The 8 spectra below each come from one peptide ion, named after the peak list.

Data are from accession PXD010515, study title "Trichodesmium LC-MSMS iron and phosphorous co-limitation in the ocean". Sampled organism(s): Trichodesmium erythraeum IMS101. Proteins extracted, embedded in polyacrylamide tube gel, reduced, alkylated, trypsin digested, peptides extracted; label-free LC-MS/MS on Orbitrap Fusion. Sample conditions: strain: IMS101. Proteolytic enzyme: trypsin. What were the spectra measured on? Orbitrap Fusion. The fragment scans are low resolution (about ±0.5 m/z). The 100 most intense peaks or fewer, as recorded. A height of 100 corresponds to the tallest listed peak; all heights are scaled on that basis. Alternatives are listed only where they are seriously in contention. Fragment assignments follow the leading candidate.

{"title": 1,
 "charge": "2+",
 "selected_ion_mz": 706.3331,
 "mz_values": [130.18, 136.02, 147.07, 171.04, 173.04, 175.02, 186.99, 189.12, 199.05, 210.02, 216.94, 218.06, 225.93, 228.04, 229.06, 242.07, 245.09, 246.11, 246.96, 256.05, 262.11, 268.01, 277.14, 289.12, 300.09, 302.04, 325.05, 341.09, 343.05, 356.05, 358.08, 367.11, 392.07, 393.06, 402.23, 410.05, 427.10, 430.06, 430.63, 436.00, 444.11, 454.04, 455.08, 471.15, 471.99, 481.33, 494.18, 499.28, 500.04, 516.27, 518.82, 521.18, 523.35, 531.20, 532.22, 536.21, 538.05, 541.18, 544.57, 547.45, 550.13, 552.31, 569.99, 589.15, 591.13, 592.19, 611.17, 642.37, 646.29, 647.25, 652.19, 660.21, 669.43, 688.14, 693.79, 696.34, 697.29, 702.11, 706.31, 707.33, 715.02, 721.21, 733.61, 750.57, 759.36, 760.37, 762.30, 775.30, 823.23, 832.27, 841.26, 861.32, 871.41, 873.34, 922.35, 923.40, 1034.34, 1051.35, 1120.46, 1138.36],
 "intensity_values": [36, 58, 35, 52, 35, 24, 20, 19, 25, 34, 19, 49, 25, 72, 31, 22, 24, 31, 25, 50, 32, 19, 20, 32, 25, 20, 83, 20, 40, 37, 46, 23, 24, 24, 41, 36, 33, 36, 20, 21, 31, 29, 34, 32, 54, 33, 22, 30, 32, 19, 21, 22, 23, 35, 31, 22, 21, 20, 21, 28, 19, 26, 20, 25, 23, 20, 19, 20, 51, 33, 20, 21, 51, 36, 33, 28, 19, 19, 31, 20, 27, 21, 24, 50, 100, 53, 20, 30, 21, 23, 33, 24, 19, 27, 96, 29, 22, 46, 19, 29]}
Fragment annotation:
147.07  y1 +K
218.06  y2 +A
289.12  y3 +A
402.23  y4 +L
531.20  y5 +E
646.29  y6 +D
759.36  y7 +L
922.35  y8 +Y
1051.35  y9 +E
1138.36  y10 +S
173.04  b2 +DG
1120.46  y10-H2O
256.05  b3-H2O
343.05  b4-H2O
246.11  a3
136.02  immonium Y
760.37  y7 13C
923.40  y8 13C
Assignment: DGTSEYLDELAAK
Confidence: 99%
Formula: C60H94N14O25 | Precursor error: +0.1 ppm | Backbone bonds with an ion: 11 of 12 | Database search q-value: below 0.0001 | Order not fixed by the main ion series: D1-G2

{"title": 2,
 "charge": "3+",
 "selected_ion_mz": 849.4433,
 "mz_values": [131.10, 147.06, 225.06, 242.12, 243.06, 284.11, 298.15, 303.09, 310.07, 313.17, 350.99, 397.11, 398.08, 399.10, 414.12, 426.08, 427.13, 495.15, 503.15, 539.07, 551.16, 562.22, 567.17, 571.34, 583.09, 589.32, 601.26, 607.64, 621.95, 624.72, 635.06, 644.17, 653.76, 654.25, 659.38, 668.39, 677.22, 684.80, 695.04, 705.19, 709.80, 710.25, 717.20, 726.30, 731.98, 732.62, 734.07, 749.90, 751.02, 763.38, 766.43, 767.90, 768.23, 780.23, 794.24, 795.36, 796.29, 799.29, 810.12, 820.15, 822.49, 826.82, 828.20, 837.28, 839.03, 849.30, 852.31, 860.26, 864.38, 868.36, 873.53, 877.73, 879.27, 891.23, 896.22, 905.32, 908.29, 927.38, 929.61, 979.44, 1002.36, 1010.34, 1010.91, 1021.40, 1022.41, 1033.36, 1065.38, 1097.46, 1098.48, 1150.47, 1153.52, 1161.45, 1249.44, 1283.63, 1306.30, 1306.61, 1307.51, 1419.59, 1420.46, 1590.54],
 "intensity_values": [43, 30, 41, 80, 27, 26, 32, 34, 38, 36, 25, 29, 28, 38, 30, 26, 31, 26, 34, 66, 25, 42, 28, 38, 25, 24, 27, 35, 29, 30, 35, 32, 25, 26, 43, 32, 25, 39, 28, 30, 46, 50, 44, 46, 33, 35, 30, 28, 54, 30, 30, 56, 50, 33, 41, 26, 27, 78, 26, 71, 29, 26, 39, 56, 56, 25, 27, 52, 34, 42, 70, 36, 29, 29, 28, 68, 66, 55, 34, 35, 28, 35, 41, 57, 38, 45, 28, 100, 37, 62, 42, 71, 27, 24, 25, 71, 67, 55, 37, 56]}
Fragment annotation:
147.06  y1 +K
562.22  y5
677.22  y6 +D
837.28  y7 +C[Carbamidomethyl]
908.29  y8 +A
1021.40  y9 +L
1150.47  y10 +E
1249.44  y11 +V
1306.61  y12 +G
654.25  y12^2+
1419.59  y13 +L
1010.91  y19^2+
1153.52  y22^2+ +ATL
242.12  b2 +IQ
313.17  b3 +A
414.12  b4 +T
763.38  b15^2+
820.15  b16^2+ +L
891.23  y8-NH3
397.11  b4-NH3
710.25  y13^2+ or b7-H2O
1022.41  y9 13C
1307.51  y12 13C
1420.46  y13 13C
Assignment: IQATLSNQTGILGVELAC[Carbamidomethyl]DKEGTK
Confidence: 99%
Formula: C107H184N30O39S | Precursor error: +0.9 ppm | Backbone bonds with an ion: 14 of 23 | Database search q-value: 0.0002 | Order not fixed by the main ion series: I1-Q2, S6-I11, K20-T23

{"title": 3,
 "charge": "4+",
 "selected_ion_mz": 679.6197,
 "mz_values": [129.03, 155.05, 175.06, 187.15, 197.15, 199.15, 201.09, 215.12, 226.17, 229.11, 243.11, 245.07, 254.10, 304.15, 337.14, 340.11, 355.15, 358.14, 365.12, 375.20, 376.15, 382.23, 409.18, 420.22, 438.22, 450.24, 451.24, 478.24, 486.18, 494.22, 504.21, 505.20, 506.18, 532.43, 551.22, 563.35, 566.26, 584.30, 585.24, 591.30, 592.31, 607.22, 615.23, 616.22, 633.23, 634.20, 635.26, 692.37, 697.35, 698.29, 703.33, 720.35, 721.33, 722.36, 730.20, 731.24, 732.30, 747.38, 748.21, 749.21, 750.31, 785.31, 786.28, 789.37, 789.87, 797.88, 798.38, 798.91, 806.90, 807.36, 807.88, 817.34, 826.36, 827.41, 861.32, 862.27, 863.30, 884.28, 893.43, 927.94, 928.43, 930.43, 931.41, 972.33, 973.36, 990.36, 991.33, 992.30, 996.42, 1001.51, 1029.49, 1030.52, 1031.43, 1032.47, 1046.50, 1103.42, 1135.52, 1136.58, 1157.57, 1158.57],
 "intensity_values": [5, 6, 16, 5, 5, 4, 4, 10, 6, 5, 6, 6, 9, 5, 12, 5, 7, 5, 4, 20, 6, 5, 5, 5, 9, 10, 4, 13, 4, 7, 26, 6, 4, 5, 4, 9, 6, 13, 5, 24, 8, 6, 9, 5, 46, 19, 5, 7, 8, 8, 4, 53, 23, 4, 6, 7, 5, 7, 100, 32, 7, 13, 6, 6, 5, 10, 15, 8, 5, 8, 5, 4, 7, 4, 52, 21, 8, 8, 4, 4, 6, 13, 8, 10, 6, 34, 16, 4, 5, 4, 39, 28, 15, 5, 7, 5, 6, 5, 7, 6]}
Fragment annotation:
175.06  y1 +R
304.15  y2 +E
375.20  y3 +A
504.21  y4 +E
633.23  y5 +E
748.21  y6 +D
861.32  y7 +L
990.36  y8 +E
1103.42  y9 +L
893.43  y16^2+
478.24  b4
591.30  b5 +L
720.35  b6 +E
817.34  b7 +P
930.43  b8 +L
1029.49  b9 +V
1157.57  b10 +K
438.22  b12^3+ +PG
807.36  b15^2+ +VTT
927.94  b17^2+ +LE
358.14  y3-NH3
486.18  y4-H2O
615.23  y5-H2O
730.20  y6-H2O
972.33  y8-H2O
797.88  b15-H2O^2+
199.15  a2
450.24  a4
563.35  a5
376.15  y3 13C
505.20  y4 13C
592.31  b5 13C
634.20  y5 13C
721.33  b6 13C
749.21  y6 13C
862.27  y7 13C
931.41  b8 13C
991.33  y8 13C
1030.52  b9 13C
1158.57  b10 13C
Assignment: LLNHLEPLVKPGVTTLELDEEAER
Confidence: 99%
Formula: C120H199N31O40 | Precursor error: +0.2 ppm | Backbone bonds with an ion: 17 of 23 | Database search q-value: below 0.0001 | Order not fixed by the main ion series: L1-H4, P11-G12, V13-T15

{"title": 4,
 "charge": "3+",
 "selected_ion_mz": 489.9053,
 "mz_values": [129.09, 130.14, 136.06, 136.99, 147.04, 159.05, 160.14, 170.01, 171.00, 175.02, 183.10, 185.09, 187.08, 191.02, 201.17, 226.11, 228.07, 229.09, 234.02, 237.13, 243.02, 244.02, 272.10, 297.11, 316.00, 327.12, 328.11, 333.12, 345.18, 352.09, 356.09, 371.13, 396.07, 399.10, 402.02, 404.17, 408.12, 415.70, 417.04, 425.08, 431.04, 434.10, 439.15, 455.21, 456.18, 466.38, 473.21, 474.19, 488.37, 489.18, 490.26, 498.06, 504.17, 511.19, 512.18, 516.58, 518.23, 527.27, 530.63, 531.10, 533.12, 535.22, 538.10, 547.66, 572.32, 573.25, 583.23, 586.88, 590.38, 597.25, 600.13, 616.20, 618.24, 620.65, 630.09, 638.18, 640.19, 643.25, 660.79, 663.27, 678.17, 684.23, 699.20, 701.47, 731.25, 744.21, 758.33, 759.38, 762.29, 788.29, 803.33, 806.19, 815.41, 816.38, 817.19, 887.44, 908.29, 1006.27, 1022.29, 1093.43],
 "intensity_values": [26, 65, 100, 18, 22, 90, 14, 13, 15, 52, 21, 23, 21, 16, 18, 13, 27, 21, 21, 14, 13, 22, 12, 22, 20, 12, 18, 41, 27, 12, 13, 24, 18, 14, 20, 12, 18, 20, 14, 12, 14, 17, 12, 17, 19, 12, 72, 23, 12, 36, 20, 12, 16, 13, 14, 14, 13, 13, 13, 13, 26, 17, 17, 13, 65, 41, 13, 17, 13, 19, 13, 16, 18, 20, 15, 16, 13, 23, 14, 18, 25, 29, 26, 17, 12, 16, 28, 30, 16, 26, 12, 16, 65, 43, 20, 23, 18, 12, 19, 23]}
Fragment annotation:
147.04  y1 +K
333.12  y2 +W
434.10  y3 +T
597.25  y4 +Y
684.23  y5 +S
908.29  y7 +SH
1022.29  y8 +N
1093.43  y9 +A
620.65  y10^2+ +F
228.07  b2 +IN
129.09  y1-H2O
136.06  immonium Y
159.05  immonium W
Assignment: INFANSHSYTWK
Confidence: 99%
Formula: C68H94N18O19 | Precursor error: -0.1 ppm | Backbone bonds with an ion: 9 of 11 | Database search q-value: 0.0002 | Order not fixed by the main ion series: I1-N2, S6-H7

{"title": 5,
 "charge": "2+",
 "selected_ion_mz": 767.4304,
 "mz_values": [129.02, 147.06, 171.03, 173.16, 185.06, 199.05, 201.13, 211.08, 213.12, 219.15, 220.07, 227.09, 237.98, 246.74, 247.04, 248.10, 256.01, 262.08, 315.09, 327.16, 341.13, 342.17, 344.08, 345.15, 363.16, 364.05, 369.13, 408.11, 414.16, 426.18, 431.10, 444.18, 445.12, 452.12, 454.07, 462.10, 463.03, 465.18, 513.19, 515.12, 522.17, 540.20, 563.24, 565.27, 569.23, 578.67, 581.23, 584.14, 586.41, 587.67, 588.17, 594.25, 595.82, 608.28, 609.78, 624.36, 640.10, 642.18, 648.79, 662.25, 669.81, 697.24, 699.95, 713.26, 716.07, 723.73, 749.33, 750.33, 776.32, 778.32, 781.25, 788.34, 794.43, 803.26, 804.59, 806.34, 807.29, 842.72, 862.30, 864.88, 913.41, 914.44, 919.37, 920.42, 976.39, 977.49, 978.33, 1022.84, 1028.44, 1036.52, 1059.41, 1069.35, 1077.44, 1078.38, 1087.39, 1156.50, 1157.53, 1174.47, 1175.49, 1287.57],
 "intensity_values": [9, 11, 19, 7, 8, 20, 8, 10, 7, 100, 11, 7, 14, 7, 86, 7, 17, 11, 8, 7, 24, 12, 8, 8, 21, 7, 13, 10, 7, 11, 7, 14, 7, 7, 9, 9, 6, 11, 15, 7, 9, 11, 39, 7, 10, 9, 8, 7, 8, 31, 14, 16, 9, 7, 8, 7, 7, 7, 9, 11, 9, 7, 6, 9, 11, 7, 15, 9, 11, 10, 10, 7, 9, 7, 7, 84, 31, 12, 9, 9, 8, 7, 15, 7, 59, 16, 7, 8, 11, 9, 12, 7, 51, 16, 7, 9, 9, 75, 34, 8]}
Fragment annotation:
147.06  y1 +K
262.08  y2 +D
363.16  y3 +T
462.10  y4 +V
563.24  y5 +T
662.25  y6 +V
749.33  y7 +S
806.34  y8 +G
919.37  y9 +I
976.39  y10 +G
1077.44  y11 +T
1174.47  y12 +P
587.67  y12^2+
1287.57  y13 +L
247.04  b2 +FV
129.02  y1-H2O
444.18  y4-H2O
788.34  y8-H2O
1156.50  y12-H2O
1157.53  y12-NH3
540.20  b5-H2O
219.15  a2
364.05  y3 13C
750.33  y7 13C
807.29  y8 13C
920.42  y9 13C
977.49  y10 13C
1078.38  y11 13C
1175.49  y12 13C
Assignment: FVLPTGIGSVTVTDK
Confidence: 99%
Formula: C70H116N16O22 | Precursor error: +0.8 ppm | Backbone bonds with an ion: 13 of 14 | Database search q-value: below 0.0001 | Order not fixed by the main ion series: F1-V2

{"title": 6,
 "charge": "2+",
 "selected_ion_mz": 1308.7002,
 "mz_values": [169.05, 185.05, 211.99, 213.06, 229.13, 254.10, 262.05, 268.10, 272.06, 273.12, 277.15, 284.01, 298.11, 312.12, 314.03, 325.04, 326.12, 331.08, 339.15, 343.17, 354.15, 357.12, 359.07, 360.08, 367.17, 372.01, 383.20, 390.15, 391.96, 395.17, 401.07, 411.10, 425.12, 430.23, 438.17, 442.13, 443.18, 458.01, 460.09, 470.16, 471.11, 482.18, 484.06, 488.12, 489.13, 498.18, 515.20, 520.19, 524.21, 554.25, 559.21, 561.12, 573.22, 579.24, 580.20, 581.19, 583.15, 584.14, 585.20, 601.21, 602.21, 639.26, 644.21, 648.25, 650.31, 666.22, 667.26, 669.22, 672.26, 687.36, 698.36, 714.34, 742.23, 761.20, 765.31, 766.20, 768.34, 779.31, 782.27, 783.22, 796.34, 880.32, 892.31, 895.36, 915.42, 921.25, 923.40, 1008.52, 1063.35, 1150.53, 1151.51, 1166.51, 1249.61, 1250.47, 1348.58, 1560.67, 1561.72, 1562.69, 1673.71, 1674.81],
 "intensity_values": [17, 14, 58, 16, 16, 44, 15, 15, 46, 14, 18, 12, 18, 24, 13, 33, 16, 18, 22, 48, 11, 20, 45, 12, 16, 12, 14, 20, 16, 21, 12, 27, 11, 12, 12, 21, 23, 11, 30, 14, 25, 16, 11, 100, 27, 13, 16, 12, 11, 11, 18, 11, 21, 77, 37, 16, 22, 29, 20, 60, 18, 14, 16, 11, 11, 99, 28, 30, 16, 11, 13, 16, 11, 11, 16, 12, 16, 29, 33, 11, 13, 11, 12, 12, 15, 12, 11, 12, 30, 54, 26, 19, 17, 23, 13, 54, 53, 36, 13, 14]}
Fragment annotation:
395.17  y3 +TFK
482.18  y4 +S
579.24  y5 +P
666.22  y6 +S
779.31  y7 +I
892.31  y8 +I
1063.35  y10 +GN
1150.53  y11 +S
1249.61  y12 +V
1348.58  y13 +V
1560.67  y15 +PD
1673.71  y16 +L
272.06  b3 +LGT
667.26  b7
648.25  y6-H2O
254.10  b3-H2O
367.17  b4-H2O
438.17  b5-H2O
650.31  b7-NH3
796.34  b8-H2O
1250.47  b12-H2O
357.12  a4
639.26  a7
915.42  a9
580.20  y5 13C
1151.51  y11 13C
1561.72  y15 13C
1674.81  y16 13C
Assignment: LGTIAPNFELPDVVSGNIISPSTFK
Confidence: 98%
Formula: C120H190N28O37 | Precursor error: +0.5 ppm | Backbone bonds with an ion: 14 of 24 | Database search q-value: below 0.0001 | Order not fixed by the main ion series: L1-T3, I4-N7, F8-E9, P11-D12, G16-N17, T23-K25

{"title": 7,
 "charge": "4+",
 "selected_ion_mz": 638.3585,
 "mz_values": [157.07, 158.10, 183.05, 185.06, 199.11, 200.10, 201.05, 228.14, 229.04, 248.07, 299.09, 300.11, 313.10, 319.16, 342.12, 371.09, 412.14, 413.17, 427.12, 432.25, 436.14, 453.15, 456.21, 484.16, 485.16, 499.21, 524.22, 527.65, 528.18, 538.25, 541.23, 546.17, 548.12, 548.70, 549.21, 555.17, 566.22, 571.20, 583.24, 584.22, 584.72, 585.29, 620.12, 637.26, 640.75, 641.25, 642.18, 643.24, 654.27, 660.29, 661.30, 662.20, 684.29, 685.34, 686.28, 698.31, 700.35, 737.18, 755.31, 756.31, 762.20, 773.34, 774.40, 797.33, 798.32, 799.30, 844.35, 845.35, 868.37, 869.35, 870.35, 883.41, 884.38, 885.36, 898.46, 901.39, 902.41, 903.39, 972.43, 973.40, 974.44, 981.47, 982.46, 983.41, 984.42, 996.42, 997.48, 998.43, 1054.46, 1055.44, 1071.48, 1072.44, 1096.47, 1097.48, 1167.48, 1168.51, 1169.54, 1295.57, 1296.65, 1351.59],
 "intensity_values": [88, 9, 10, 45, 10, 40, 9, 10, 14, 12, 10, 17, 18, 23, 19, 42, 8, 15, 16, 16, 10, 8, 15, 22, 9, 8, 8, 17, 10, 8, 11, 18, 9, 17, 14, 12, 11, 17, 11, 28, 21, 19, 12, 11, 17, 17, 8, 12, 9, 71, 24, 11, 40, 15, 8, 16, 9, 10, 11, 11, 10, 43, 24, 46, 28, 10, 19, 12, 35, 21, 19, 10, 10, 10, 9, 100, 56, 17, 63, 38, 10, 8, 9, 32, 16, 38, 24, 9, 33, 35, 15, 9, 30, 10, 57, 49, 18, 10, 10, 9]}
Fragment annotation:
248.07  y2 +TK
319.16  y3 +A
432.25  y4 +I
546.17  y5 +N
660.29  y6 +N
773.34  y7 +I
844.35  y8 +A
901.39  y9 +G
972.43  y10 +A
1071.48  y11 +V
185.06  b2 +AI
371.09  b4 +AD
484.16  b5 +L
1054.46  b10
527.65  b10^2+
1167.48  b11 +L
584.22  b11^2+
640.75  b12^2+ +L
1351.59  b13 +A
643.24  y6-NH3
755.31  y7-H2O
883.41  y9-H2O
157.07  a2
228.14  a3
456.21  a5
485.16  b5 13C
661.30  y6 13C
774.40  y7 13C
845.35  y8 13C
902.41  y9 13C
973.40  y10 13C
1072.44  y11 13C
1168.51  b11 13C
Assignment: AIADLPSKEELLAQVAGAINNIATK
Confidence: 99%
Formula: C112H192N30O37 | Precursor error: -0.6 ppm | Backbone bonds with an ion: 17 of 24 | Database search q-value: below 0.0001 | Order not fixed by the main ion series: A1-I2, A3-D4, P6-E10, T24-K25

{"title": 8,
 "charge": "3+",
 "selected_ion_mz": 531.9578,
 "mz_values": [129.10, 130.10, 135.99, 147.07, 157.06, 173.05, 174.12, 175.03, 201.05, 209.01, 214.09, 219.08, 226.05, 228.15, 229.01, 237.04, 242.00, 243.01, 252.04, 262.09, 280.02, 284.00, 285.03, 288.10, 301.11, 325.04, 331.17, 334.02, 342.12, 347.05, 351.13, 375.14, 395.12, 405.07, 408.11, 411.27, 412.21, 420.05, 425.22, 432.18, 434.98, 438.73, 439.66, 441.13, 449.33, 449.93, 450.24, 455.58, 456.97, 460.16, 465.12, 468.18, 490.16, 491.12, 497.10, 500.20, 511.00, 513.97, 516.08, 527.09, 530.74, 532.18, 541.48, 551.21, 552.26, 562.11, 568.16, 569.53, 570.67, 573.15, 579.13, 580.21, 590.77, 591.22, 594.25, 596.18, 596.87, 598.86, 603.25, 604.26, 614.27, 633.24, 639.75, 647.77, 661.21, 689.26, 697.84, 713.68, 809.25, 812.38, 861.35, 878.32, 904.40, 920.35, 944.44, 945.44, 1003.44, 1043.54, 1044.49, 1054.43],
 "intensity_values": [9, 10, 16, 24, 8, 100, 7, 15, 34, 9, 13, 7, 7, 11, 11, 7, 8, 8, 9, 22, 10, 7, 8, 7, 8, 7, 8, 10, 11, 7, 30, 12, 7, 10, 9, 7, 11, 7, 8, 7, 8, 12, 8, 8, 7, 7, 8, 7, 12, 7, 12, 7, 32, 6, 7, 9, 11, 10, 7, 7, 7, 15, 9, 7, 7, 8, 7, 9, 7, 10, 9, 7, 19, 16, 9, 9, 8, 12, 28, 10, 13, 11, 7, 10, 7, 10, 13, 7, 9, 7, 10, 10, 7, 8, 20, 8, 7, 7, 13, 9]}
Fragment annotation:
147.07  y1 +K
262.09  y2 +D
375.14  y3 +L
490.16  y4 +D
603.25  y5 +L
944.44  y8 +NNL
1043.54  y9 +V
590.77  y10^2+ +H
647.77  y11^2+ +N
697.84  y12^2+ +V
201.05  b2 +SL
551.21  b5 +VNH
878.32  b8 +VNN
812.38  y7-H2O
633.24  b6-NH3
173.05  a2
491.12  y4 13C
604.26  y5 13C
945.44  y8 13C
Assignment: SLVNHVNNLLDLDK
Confidence: 99%
Formula: C69H116N20O23 | Precursor error: -0.4 ppm | Backbone bonds with an ion: 11 of 13 | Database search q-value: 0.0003 | Order not fixed by the main ion series: S1-L2